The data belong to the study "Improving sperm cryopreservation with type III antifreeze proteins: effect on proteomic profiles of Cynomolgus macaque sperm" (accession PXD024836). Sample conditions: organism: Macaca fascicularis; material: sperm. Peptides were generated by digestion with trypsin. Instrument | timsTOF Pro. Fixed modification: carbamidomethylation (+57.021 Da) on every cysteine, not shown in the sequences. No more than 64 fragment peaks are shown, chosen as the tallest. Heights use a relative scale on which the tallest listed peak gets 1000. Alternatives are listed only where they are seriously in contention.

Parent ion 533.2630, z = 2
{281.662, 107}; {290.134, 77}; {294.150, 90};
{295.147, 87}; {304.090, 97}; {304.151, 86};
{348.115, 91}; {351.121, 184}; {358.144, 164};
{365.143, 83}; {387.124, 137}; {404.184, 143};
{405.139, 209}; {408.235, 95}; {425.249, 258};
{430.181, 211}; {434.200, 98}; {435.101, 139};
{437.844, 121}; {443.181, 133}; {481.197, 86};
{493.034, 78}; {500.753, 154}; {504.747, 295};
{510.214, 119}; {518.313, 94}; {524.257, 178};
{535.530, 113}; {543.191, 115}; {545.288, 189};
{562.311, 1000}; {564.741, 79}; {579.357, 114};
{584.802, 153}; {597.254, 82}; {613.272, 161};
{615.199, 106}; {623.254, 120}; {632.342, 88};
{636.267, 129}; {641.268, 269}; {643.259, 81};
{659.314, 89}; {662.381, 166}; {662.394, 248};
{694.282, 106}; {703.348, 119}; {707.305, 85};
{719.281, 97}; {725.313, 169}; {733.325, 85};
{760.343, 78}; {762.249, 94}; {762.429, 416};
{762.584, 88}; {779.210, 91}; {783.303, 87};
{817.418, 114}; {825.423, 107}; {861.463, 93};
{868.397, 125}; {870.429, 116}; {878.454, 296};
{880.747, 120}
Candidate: GMDTVHIHR
Confidence in the match: 98%
Modified residues: none
Chemical formula: C44H72N16O13S
Precursor error: -6.7 ppm
Intensity explained: 38%
Cleavages seen: 5 of 8
Precursor neutral mass: 1064.511 Da
Labelled peaks:
{281.662, 107} y4^2; {290.134, 77} none; {294.150, 90} none;
{295.147, 87} y2-NH3; {304.090, 97} b3; {304.151, 86} none;
{348.115, 91} none; {351.121, 184} none; {358.144, 164} none;
{365.143, 83} none; {387.124, 137} b4-H2O; {404.184, 143} none;
{405.139, 209} b4; {408.235, 95} y3-NH3; {425.249, 258} y3;
{430.181, 211} none; {434.200, 98} none; {435.101, 139} none;
{437.844, 121} none; {443.181, 133} none; {481.197, 86} none;
{493.034, 78} none; {500.753, 154} none; {504.747, 295} y8^2;
{510.214, 119} none; {518.313, 94} none; {524.257, 178} precursor-H2O^2;
{535.530, 113} none; {543.191, 115} none; {545.288, 189} y4-NH3;
{562.311, 1000} y4; {564.741, 79} none; {579.357, 114} none;
{584.802, 153} none; {597.254, 82} none; {613.272, 161} a6;
{615.199, 106} none; {623.254, 120} b6-H2O; {632.342, 88} none;
{636.267, 129} none; {641.268, 269} b6; {643.259, 81} none;
{659.314, 89} none; {662.381, 166} none; {662.394, 248} none;
{694.282, 106} none; {703.348, 119} none; {707.305, 85} none;
{719.281, 97} none; {725.313, 169} none; {733.325, 85} none;
{760.343, 78} none; {762.249, 94} none; {762.429, 416} y6;
{762.584, 88} none; {779.210, 91} none; {783.303, 87} none;
{817.418, 114} none; {825.423, 107} none; {861.463, 93} none;
{868.397, 125} none; {870.429, 116} none; {878.454, 296} none;
{880.747, 120} none